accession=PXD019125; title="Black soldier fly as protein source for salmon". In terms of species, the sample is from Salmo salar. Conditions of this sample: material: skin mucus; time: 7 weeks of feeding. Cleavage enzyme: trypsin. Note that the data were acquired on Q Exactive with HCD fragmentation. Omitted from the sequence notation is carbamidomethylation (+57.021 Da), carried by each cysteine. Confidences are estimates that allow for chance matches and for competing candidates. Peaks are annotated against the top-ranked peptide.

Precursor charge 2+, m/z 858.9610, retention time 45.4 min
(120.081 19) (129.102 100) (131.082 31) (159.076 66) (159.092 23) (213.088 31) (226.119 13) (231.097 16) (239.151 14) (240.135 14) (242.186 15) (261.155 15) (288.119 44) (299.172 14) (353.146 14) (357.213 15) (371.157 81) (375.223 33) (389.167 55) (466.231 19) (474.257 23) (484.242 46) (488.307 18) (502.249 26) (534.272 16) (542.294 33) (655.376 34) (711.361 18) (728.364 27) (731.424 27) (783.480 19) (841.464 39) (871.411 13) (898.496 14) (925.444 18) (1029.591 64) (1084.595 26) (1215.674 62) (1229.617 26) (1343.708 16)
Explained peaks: {"375.223": "y3 +KDI", "488.307": "y4 +L", "731.424": "y6 +KD", "1029.591": "y9 +GIQ", "1215.674": "y10 +W", "159.076": "b2 +SA", "288.119": "b3 +E", "389.167": "b4 +T", "502.249": "b5 +L", "1229.617": "b11", "357.213": "y3-H2O", "371.157": "b4-H2O", "484.242": "b5-H2O", "131.082": "a2", "474.257": "a5", "213.088": "internal ET-H2O", "231.097": "internal ET", "242.186": "internal LK", "299.172": "internal GIQ", "159.092": "imm W"}
Possible sequences:
#1 SAETLWGIQKDLKDI: 99%
Modifications: none
Elemental formula: C77H125N19O25
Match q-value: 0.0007
Taxon: Salmo salar
Neutral mass: 1715.907 Da